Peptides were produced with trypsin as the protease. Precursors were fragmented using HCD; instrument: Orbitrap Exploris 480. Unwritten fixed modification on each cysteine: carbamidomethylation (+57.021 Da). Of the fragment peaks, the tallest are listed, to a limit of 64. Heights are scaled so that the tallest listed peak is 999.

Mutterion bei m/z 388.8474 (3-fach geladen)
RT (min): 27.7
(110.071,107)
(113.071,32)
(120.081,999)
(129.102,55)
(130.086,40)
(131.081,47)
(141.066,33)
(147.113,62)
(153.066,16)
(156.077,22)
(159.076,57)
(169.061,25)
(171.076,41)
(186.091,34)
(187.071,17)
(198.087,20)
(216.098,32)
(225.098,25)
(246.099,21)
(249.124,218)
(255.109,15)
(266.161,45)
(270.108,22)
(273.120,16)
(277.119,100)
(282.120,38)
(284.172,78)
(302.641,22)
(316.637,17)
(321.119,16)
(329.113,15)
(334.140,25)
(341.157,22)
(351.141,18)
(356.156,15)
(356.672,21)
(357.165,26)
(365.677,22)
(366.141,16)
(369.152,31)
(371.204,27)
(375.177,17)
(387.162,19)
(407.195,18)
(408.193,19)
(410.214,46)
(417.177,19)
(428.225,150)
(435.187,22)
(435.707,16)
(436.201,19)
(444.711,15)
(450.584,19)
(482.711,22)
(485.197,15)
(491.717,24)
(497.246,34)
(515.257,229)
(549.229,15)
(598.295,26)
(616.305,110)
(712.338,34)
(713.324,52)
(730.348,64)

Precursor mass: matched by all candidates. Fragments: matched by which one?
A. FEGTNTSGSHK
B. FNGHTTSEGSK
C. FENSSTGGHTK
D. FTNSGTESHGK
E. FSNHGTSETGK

FEGTNTSGSHK, listed as A.

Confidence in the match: confident
Ion assignments: imm. F at 120.081 | y(5) at 515.257 | a(2) at 249.124 | y(4) at 428.225 | y(6) at 616.305 | imm. H at 110.071 | b(2) at 277.119 | y(2) at 284.172 | y(7) at 730.348 | y(1) at 147.113 | int. GT at 159.076 | y(1)-H2O at 129.102 | y(7)-NH3 at 713.324 | int. GT-CO at 131.081 | y(4)-H2O at 410.214 | y(2)-H2O at 266.161 | y(1)-NH3 at 130.086 | int. GSH at 282.120 | y(7)-H2O at 712.338 | y(5)-H2O at 497.246 | int. GT-H2O at 141.066 | int. TN at 216.098 | int. SGSH at 369.152 | y(3) at 371.204 | y(7)-NH3^2+ at 357.165 | y(6)-H2O at 598.295 | int. SH at 225.098 | int. EG-H2O at 169.061 | b(3) at 334.140 | b(4) at 435.187 | y(7)^2+ at 365.677 | y(7)-H2O^2+ at 356.672 | int. TN-H2O at 198.087 | b(4)-H2O at 417.177 | y(9)-NH3^2+ at 436.201 | y(8)-H2O^2+ at 407.195 | int. EG at 187.071 | int. GTN at 273.120 | y(9)-H2O^2+ at 435.707 | int. GTN-H2O at 255.109 | b(5) at 549.229 | y(9)^2+ at 444.711